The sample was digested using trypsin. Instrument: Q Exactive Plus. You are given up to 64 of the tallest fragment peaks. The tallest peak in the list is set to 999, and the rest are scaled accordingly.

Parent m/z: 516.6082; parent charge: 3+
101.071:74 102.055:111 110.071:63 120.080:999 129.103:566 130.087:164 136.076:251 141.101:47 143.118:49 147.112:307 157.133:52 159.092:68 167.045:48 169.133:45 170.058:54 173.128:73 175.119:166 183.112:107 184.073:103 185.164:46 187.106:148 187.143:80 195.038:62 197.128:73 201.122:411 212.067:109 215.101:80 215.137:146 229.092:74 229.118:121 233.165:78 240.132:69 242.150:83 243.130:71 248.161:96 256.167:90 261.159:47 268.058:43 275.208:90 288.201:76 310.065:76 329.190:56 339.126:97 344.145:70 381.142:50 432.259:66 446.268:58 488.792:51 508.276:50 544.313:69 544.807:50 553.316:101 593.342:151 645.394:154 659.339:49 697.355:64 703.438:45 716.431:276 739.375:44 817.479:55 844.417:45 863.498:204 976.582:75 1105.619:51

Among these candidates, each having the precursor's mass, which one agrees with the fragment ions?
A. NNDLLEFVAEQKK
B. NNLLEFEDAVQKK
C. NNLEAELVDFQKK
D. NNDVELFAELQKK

Result: D, NNDVELFAELQKK.

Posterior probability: 0.99
Matched peaks:
- 120.08: imm. F
- 129.10: y1-H2O
- 147.11: y1
- 716.43: y6
- 863.50: y7
- 130.09: y1-NH3
- 645.39: y5
- 102.06: imm. E
- 212.07: b2-NH3
- 553.32: y9^2+
- 275.21: y2
- 976.58: y8
- 229.09: b2
- 101.07: imm. Q
- 344.15: internal DVE
- 544.31: y9-H2O^2+
- 432.26: y7^2+
- 488.79: y8^2+
- 1105.62: y9
- 544.81: y9-NH3^2+